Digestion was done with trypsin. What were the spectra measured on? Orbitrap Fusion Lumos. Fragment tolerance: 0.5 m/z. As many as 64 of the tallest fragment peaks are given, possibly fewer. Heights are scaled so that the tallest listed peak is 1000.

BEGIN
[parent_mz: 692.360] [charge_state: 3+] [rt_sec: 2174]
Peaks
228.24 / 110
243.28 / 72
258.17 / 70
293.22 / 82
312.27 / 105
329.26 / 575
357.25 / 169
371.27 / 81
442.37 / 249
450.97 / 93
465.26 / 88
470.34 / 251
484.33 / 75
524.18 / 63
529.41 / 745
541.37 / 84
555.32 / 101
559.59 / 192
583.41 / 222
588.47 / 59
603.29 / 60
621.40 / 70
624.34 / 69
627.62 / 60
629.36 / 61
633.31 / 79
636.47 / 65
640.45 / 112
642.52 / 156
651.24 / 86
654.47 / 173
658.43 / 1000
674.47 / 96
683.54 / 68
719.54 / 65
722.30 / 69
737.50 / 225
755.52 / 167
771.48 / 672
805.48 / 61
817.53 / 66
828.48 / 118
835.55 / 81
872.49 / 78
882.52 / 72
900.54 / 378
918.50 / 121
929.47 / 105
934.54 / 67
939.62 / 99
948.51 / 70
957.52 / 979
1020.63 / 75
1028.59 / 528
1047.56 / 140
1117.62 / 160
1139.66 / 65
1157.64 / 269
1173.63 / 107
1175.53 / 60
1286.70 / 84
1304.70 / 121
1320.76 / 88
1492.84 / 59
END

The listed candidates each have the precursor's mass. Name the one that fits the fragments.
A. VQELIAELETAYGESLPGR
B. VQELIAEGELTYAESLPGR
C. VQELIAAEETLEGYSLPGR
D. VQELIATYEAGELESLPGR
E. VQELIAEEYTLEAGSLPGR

Option D, VQELIATYEAGELESLPGR. Count the b and y ions that match: 10 for A, 10 for B, 9 for C, 22 for D and 10 for E.

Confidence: almost certain, 99%
Identified fragments:
658.43,y6
957.52,y9
529.41,y5
771.48,y7
329.26,y3
1028.59,y10
900.54,y8
1157.64,y11
470.34,b4
442.37,y4
737.50,b7-H2O
583.41,b5
654.47,b6
357.25,b3
755.52,b7
1047.56,b9
918.50,b8
1304.70,b12
640.45,y6-H2O
228.24,b2
312.27,y3-NH3
450.97,y8 2+
1320.76,y12
1286.70,b12-H2O
882.52,y8-H2O
817.53,b15 2+
1139.66,y11-H2O
636.47,b6-H2O
1175.53,b11
1492.84,y14
588.47,b11 2+